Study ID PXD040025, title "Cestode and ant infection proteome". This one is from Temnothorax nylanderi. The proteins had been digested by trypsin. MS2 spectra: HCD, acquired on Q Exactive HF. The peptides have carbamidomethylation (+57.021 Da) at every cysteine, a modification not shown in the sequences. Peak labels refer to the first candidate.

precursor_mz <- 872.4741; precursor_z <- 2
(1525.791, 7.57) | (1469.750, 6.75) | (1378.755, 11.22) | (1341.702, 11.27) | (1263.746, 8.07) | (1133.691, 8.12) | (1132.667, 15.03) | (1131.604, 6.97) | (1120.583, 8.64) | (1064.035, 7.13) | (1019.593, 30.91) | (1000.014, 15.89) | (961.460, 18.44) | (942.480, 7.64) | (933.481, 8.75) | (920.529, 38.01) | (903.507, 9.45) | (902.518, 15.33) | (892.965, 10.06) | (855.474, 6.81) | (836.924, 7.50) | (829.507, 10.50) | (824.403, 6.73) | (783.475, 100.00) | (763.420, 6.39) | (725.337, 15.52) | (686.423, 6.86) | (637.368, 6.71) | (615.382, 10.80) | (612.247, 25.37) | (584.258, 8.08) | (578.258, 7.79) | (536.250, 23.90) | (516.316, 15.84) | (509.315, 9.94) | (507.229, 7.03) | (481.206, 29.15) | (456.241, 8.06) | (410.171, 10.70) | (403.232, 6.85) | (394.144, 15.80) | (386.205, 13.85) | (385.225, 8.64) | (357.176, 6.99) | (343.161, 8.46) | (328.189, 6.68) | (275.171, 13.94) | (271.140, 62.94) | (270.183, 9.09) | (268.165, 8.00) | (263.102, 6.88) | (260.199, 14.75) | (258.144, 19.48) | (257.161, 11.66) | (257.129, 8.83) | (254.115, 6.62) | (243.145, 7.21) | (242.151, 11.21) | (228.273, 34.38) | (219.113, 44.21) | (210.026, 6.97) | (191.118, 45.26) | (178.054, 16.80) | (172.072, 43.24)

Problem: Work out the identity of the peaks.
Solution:
y7: 783.475
a2: 191.118
b2: 219.113
y8: 920.529
y9: 1019.593
b4: 481.206
b5: 612.247
y2-NH3: 258.144
b8: 961.460
y4: 516.316
internal-FDM: 394.144
b6: 725.337
y10: 1132.667
y2: 275.171
y3-NH3: 386.205
y2-H2O: 257.161
b12: 1341.702
y12: 1378.755
internal-LQ: 242.151
y5: 615.382
internal-FFD: 410.171
y8-NH3: 903.507
a5: 584.258
y11: 1263.746
internal-PAV: 268.165
y13: 1525.791
internal-FDMI: 507.229
internal-FD: 263.102
y6: 686.423
y3: 403.232
b13: 1469.750
b7: 824.403
internal-PAVLQQ: 637.368
y13++: 763.420

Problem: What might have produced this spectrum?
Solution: AFFDMIVHPAVLQQK
Conf.: 0.90
Runners-up: -

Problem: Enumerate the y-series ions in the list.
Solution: y2, y3, y4, y5, y6, y7, y8, y9, y10, y11, y12 and y13.

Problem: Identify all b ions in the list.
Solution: b2, b4, b5, b6, b7, b8, b12 and b13.

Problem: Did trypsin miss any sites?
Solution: Count: 0.

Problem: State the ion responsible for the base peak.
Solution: The ion observed at m/z 783.475 is y7. It represents the last 7 residues (PAVLQQK), charge 1+.